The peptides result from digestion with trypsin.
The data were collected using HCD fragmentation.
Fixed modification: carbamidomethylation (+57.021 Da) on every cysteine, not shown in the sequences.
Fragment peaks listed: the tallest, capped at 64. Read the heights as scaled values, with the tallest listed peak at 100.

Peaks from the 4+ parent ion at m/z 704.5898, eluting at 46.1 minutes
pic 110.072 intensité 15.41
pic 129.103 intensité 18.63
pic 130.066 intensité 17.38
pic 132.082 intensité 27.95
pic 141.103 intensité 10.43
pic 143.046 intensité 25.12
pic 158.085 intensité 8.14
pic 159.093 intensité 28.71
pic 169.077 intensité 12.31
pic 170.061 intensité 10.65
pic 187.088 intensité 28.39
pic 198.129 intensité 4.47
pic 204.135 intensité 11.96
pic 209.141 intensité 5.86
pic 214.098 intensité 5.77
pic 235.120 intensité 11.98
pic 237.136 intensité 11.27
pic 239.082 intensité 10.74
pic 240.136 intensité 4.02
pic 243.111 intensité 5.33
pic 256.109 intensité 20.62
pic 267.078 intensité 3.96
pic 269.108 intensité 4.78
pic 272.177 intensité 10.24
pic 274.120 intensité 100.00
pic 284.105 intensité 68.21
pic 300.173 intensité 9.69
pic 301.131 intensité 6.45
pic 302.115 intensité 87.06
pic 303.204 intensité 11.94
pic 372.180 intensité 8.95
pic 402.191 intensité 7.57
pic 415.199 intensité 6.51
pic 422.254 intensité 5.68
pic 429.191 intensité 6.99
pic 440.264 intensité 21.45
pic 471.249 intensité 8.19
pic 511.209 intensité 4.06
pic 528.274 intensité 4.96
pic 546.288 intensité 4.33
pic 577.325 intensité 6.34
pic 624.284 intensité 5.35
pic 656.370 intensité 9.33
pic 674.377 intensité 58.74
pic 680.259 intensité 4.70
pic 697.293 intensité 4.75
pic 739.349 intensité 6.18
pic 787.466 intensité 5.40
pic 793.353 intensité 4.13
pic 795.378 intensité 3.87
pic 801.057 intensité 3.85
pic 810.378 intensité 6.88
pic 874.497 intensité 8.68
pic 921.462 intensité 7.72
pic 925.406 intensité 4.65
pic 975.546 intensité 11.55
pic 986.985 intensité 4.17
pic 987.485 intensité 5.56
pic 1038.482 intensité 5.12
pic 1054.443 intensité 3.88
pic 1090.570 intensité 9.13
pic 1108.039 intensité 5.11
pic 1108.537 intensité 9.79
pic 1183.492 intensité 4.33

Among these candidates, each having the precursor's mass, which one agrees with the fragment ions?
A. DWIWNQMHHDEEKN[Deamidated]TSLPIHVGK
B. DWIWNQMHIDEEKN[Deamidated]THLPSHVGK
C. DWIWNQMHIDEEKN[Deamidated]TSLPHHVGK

C. b and y ions matched to peaks: 9 for A, 12 for B and 15 for C.

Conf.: 0.98
Peaks accounted for: [(204.135, "y2"), (303.204, "y3"), (440.264, "y4"), (577.325, "y5"), (674.377, "y6"), (787.466, "y7"), (874.497, "y8"), (975.546, "y9"), (1090.570, "y10"), (921.462, "y16++"), (986.985, "y17++"), (1108.039, "y19++"), (801.057, "y20+++"), (302.115, "b2"), (415.199, "b3"), (129.103, "y1-H2O"), (422.254, "y4-H2O"), (284.105, "b2-H2O"), (274.120, "a2"), (209.141, "internal-HV-CO"), (235.120, "internal-PH"), (237.136, "internal-HV"), (243.111, "internal-NQ"), (269.108, "internal-MH"), (272.177, "internal-WI-CO"), (300.173, "internal-WI"), (301.131, "internal-WN"), (372.180, "internal-PHH"), (429.191, "internal-WNQ"), (471.249, "internal-PHHV"), (511.209, "internal-NQMH"), (528.274, "internal-PHHVG"), (110.072, "imm H"), (159.093, "imm W"), (987.485, "y17++ 13C"), (1108.537, "y19++ 13C")]